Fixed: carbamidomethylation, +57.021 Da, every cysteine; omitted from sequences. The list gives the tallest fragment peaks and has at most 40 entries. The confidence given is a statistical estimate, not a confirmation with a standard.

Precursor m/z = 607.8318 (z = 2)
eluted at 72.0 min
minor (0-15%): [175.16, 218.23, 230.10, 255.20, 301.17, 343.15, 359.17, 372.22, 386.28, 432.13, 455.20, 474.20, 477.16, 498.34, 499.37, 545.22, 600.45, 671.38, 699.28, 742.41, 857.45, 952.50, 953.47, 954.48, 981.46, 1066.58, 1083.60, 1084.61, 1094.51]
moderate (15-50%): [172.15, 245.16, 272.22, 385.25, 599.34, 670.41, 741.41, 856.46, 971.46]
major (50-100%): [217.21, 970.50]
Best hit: MINDAATILPR - confident, 99%
PTMs: none
Monoisotopic mass: 1213.6489 Da
Precursor error: +0.1 ppm
Explained intensity: 90%
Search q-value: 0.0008
Neutral mass: 1213.649 Da
Residues whose order the peaks leave open: none
Fragment annotation: 175.16 (y1) | 217.21 (a2) | 245.16 (b2) | 255.20 (y2-17) | 272.22 (y2) | 359.17 (b3) | 385.25 (y3) | 386.28 (y3+i) | 474.20 (b4) | 498.34 (y4) | 499.37 (y4+i) | 545.22 (b5) | 599.34 (y5) | 600.45 (y5+i) | 670.41 (y6) | 671.38 (y6+i) | 699.28 (b7-18) | 741.41 (y7) | 742.41 (y7+i) | 856.46 (y8) | 857.45 (y8+i) | 952.50 (y9-18) | 953.47 (y9-17) | 954.48 (y9-17+i) | 970.50 (y9) | 971.46 (y9+i) | 1066.58 (y10-17) | 1083.60 (y10) | 1084.61 (y10+i)

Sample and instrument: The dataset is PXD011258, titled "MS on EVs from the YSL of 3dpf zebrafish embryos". Source species: Danio rerio. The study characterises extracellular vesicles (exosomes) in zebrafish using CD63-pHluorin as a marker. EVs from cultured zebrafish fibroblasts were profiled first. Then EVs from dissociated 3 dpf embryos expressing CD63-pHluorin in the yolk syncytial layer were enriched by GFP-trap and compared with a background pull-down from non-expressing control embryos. Sample conditions: material: extracellular vesicles. The protease used was trypsin. Mass spectrometer: LTQ Orbitrap. Fragmentation method: HCD. Expect fragment mass errors of up to 0.5 m/z.